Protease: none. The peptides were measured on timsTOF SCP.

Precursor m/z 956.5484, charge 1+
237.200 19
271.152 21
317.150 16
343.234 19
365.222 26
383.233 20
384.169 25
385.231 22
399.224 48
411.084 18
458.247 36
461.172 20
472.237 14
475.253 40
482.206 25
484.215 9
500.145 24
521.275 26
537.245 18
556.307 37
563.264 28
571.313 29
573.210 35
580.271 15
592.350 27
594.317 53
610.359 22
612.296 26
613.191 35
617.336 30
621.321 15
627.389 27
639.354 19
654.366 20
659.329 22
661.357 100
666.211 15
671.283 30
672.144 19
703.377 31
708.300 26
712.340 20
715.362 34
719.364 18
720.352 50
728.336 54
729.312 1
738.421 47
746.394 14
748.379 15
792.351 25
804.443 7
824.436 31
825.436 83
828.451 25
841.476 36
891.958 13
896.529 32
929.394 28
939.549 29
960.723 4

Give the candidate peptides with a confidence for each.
{"VPVSVQQSL": 0.99}

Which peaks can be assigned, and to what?
365.222 is b4-H2O+, 383.233 is b4+, 475.253 is y4+, 556.307 is y5-H2O+, 592.350 is b6-H2O+, 610.359 is b6+, 639.354 is internal-PVSVQQ, 661.357 is y6+, 738.421 is b7+